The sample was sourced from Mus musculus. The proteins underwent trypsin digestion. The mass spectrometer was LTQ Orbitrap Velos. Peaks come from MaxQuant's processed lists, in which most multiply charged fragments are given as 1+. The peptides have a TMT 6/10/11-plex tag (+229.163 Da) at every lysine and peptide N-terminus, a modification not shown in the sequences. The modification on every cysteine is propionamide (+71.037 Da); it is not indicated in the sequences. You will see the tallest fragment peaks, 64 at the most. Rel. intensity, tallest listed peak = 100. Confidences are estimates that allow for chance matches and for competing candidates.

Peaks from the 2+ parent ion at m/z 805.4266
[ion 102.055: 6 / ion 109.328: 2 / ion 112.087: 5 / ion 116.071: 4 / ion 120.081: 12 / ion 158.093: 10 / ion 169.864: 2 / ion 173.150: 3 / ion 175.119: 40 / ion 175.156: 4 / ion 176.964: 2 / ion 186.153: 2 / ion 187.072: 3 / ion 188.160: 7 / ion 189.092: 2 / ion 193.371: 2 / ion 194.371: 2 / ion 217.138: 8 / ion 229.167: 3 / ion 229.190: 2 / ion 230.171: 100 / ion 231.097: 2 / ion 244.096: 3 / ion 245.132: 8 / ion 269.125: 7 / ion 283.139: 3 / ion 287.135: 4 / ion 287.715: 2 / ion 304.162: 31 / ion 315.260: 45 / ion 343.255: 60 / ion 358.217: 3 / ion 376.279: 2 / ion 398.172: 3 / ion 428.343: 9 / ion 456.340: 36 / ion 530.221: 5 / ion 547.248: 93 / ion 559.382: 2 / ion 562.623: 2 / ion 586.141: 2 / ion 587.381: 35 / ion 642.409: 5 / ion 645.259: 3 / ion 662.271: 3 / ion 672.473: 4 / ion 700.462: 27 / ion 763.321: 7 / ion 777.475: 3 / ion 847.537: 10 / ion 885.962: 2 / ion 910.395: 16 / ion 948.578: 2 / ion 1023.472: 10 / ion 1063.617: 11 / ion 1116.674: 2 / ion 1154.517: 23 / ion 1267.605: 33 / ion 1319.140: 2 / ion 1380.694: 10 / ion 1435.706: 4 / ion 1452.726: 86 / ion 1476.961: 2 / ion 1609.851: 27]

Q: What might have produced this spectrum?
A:
#1 IIMLFTDGGEER	secure

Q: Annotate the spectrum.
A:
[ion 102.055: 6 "imm E" / ion 109.328: 2 "unassigned" / ion 112.087: 5 "imm R-NH3" / ion 116.071: 4 "unassigned" / ion 120.081: 12 "imm F" / ion 158.093: 10 "y1-NH3+" / ion 169.864: 2 "unassigned" / ion 173.150: 3 "unassigned" / ion 175.119: 40 "y1+" / ion 175.156: 4 "unassigned" / ion 176.964: 2 "unassigned" / ion 186.153: 2 "unassigned" / ion 187.072: 3 "internal GE" / ion 188.160: 7 "unassigned" / ion 189.092: 2 "unassigned" / ion 193.371: 2 "unassigned" / ion 194.371: 2 "unassigned" / ion 217.138: 8 "internal IM-CO" / ion 229.167: 3 "unassigned" / ion 229.190: 2 "unassigned" / ion 230.171: 100 "cleaved tag" / ion 231.097: 2 "unassigned" / ion 244.096: 3 "unassigned" / ion 245.132: 8 "internal IM" / ion 269.125: 7 "unassigned" / ion 283.139: 3 "unassigned" / ion 287.135: 4 "y2-NH3+" / ion 287.715: 2 "unassigned" / ion 304.162: 31 "y2+" / ion 315.260: 45 "a1+" / ion 343.255: 60 "b1+" / ion 358.217: 3 "internal IML" / ion 376.279: 2 "unassigned" / ion 398.172: 3 "unassigned" / ion 428.343: 9 "a2+" / ion 456.340: 36 "b2+" / ion 530.221: 5 "y5-NH3+" / ion 547.248: 93 "y5+" / ion 559.382: 2 "a3+" / ion 562.623: 2 "unassigned" / ion 586.141: 2 "unassigned" / ion 587.381: 35 "b3+" / ion 642.409: 5 "unassigned" / ion 645.259: 3 "y6-NH3+" / ion 662.271: 3 "y6+" / ion 672.473: 4 "a4+" / ion 700.462: 27 "b4+" / ion 763.321: 7 "y7+" / ion 777.475: 3 "unassigned" / ion 847.537: 10 "b5+" / ion 885.962: 2 "unassigned" / ion 910.395: 16 "y8+" / ion 948.578: 2 "b6+" / ion 1023.472: 10 "y9+" / ion 1063.617: 11 "b7+" / ion 1116.674: 2 "unassigned" / ion 1154.517: 23 "y10+" / ion 1267.605: 33 "y11+" / ion 1319.140: 2 "unassigned" / ion 1380.694: 10 "unassigned" / ion 1435.706: 4 "unassigned" / ion 1452.726: 86 "unassigned" / ion 1476.961: 2 "unassigned" / ion 1609.851: 27 "parent+"]